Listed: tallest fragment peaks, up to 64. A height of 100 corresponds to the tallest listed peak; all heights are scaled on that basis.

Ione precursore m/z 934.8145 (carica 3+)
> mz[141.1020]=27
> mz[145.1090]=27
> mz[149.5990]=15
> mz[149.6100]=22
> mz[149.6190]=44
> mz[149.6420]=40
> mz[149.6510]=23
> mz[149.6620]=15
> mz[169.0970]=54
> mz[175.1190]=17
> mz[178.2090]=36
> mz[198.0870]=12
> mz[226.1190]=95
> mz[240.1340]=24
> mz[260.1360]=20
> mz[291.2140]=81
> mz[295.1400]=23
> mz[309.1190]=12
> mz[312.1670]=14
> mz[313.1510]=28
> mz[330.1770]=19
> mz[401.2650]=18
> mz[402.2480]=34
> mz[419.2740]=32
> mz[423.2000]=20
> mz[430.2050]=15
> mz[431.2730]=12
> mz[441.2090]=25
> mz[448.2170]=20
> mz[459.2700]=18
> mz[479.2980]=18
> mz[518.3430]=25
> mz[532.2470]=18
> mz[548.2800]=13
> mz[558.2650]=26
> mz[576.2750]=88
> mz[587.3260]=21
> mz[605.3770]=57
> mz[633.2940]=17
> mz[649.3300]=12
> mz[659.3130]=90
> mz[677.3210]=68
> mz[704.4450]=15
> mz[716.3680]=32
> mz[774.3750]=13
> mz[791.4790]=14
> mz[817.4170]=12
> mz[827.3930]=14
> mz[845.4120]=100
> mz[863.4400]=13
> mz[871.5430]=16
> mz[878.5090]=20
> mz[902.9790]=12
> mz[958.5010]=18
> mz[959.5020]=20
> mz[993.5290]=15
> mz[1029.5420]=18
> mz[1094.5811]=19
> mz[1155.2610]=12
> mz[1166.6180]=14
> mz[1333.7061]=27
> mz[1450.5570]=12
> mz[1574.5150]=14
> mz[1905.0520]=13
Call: [+144.1021]-DSTQTPAIAPQSQPAATDSSVSVQK[+144.1021]
Conf.: very strong, 99%
Modifications: an iTRAQ 4-plex tag on the N-terminus and an iTRAQ 4-plex tag on K25
Monoisotopic mass: 2801.4287 Da
Share of listed intensity explained: 69%
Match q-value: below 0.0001
Protein: Carnitine O-palmitoyltransferase 2, mitochondrial (Cpt2, P52825)
Location: 390-414
Organism: Mus musculus
Observed mass: 2801.422 Da
Stretches of unproven order: S2-T3, P10-Q13, P14-A16
Annotated peaks:
y1 +K[+144.1021]: 291.21
y2 +Q: 419.27
y3 +V: 518.34
y4 +S: 605.38
y5 +V: 704.45
y6 +S: 791.48
y7 +S: 878.51
y8 +D: 993.53
y9 +T: 1094.58
y12 +PAA: 1333.71
b1 +[+144.1021]-D: 260.14
b3 +ST: 448.22
b4 +Q: 576.28
b5 +T: 677.32
b6 +P: 774.38
b7 +A: 845.41
b8 +I: 958.50
b9 +A: 1029.54
y2-18: 401.27
y2-17: 402.25
b3-18: 430.21
b4-18: 558.27
b5-18: 659.31
b7-18: 827.39
a4: 548.28
a5: 649.33
a7: 817.42
internal-PA-28: 141.10
internal-PA: 169.10
internal-PQ: 226.12
internal-PAA: 240.13
internal-PQS-18: 295.14
internal-PQS: 313.15
internal-PQSQ: 441.21
intact tag: 145.11
b8 M+1: 959.50

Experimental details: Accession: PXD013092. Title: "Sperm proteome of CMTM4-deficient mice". The material is from Mus musculus. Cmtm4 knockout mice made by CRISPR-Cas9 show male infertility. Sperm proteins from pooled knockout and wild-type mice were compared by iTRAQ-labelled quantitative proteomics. Sample details: material: sperm; itraq mix: Cmtm4 knockout and wild type. Proteolytic enzyme: trypsin. Instrument for these spectra: Q Exactive.